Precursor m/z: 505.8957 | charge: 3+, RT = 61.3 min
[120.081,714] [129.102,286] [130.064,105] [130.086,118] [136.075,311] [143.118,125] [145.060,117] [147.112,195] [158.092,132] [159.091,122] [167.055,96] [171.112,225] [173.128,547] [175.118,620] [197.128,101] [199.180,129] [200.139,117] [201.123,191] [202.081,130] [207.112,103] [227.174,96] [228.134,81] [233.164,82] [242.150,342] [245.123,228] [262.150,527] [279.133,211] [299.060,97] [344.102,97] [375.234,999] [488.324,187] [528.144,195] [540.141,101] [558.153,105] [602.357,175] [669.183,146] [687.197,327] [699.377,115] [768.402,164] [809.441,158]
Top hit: SGGMSNELNNIISR, carrying an aluminium ion in place of three protons (+23.958 Da) at an undetermined site (0.90)
Organism: Mus musculus
Marked peaks: 145.06 = b2, 158.09 = y1-NH3, 173.13 = internal IS-CO, 175.12 = y1, 199.18 = internal II-CO, 200.14 = internal LN-CO, 201.12 = internal IS, 202.08 = b3, 227.17 = internal II, 228.13 = internal LN, 245.12 = y2-NH3, 262.15 = y2, 375.23 = y3, 602.36 = y5, 669.18 = b7-H2O, 687.20 = b7, 699.38 = y6-NH3

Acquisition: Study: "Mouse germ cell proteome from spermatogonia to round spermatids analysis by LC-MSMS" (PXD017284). Sample source (organism): Mus musculus. Sample conditions: material: male germ cells; fraction: fraction 3. The proteins were cleaved with trypsin. Fragmentation: HCD; instrument: Q Exactive HF.